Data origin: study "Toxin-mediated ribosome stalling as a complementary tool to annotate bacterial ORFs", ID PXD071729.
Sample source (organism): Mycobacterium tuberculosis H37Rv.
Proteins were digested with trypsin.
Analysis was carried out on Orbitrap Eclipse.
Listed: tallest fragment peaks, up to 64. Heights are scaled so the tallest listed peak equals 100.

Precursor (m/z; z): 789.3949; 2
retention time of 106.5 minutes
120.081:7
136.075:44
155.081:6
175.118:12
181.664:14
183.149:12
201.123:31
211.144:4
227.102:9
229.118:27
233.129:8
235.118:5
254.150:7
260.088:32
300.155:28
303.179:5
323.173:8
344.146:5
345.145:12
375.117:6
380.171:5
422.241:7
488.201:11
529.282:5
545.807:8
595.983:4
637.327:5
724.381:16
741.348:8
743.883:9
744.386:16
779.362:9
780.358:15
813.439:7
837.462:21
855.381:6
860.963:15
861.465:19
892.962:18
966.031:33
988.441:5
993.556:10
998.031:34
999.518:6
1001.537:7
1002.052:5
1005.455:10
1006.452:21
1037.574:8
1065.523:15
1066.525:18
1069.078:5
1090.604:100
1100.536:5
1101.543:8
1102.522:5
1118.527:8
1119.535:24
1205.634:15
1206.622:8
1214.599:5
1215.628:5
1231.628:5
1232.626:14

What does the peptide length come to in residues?
Number of residues: 14.

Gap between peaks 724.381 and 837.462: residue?
Gap of 113.081 observed, consistent with residue mass 113.084 for leucine or isoleucine (L/I).

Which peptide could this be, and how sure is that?
SGDLDPGVISYLWR
Probability: 90%

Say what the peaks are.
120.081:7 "unknown"
136.075:44 "Y immonium"
155.081:6 "unknown"
175.118:12 "y1+"
181.664:14 "unknown"
183.149:12 "unknown"
201.123:31 "unknown"
211.144:4 "unknown"
227.102:9 "unknown"
229.118:27 "unknown"
233.129:8 "unknown"
235.118:5 "unknown"
254.150:7 "PGV internal"
260.088:32 "b3+"
300.155:28 "unknown"
303.179:5 "unknown"
323.173:8 "unknown"
344.146:5 "DLD internal"
345.145:12 "unknown"
375.117:6 "unknown"
380.171:5 "unknown"
422.241:7 "unknown"
488.201:11 "b5+"
529.282:5 "unknown"
545.807:8 "y9++"
595.983:4 "unknown"
637.327:5 "unknown"
724.381:16 "y5+"
741.348:8 "b8+"
743.883:9 "unknown"
744.386:16 "unknown"
779.362:9 "unknown"
780.358:15 "unknown"
813.439:7 "unknown"
837.462:21 "y6+"
855.381:6 "unknown"
860.963:15 "unknown"
861.465:19 "unknown"
892.962:18 "unknown"
966.031:33 "unknown"
988.441:5 "unknown"
993.556:10 "y8+"
998.031:34 "unknown"
999.518:6 "unknown"
1001.537:7 "unknown"
1002.052:5 "unknown"
1005.455:10 "unknown"
1006.452:21 "unknown"
1037.574:8 "unknown"
1065.523:15 "unknown"
1066.525:18 "unknown"
1069.078:5 "unknown"
1090.604:100 "y9+"
1100.536:5 "unknown"
1101.543:8 "unknown"
1102.522:5 "unknown"
1118.527:8 "unknown"
1119.535:24 "unknown"
1205.634:15 "y10+"
1206.622:8 "unknown"
1214.599:5 "unknown"
1215.628:5 "unknown"
1231.628:5 "unknown"
1232.626:14 "unknown"

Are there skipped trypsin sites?
None present.